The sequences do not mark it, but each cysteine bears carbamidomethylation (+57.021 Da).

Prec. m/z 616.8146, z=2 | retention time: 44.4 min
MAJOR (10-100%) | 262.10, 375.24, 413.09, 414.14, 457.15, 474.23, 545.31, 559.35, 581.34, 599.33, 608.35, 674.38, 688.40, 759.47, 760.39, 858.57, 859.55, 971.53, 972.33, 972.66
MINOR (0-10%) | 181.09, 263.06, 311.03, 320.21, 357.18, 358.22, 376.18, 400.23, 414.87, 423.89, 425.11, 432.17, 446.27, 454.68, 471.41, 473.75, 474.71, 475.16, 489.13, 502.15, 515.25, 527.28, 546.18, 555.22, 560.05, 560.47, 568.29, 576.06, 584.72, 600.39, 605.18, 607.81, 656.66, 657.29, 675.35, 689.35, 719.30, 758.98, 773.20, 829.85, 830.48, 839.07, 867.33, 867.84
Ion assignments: y5 (559.35), y6 (688.40), y7 (759.47), y8 (858.57), y9 (971.53), b2 (262.10), b4 (474.23), b5 (545.31), b6 (674.38), b4-NH3 (457.15), b5-H2O (527.28), b6-NH3 (657.29), a4 (446.27), a8 (830.48), y3 or b3 (375.24), precursor-H2O++ (607.81), b5 iso1 (546.18), b6 iso1 (675.35), y6 iso1 (689.35), y7 iso1 (760.39), y8 iso1 (859.55)
Leading candidate: NM[+15.9949]LVAEPSTVR
P(correct): 99%
Could also be: none
Mods: oxidation on M2
Chemical formula: C51H89N15O18S
Monoisotopic mass: 1231.6231 Da
Mass error: -6.8 ppm
Intensity explained: 67%
Cleavages seen: 5 of 10
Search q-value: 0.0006
From protein: Uncharacterized protein (AB1Y20_020885, A0AB34JUU1)
Position in protein: 661-671
Taxon: Prymnesium parvum
Order taken from the database: N1-M2, P7-R11

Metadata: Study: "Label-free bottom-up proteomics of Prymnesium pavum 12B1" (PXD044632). The sample originates from Prymnesium parvum. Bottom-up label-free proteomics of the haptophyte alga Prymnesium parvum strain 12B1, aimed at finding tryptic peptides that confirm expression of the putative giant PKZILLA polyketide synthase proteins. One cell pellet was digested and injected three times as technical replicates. Proteins were subjected to digestion with trypsin. Fragment spectra were generated by CID and measured on Orbitrap Fusion. Expect fragment mass errors of up to 0.5 m/z.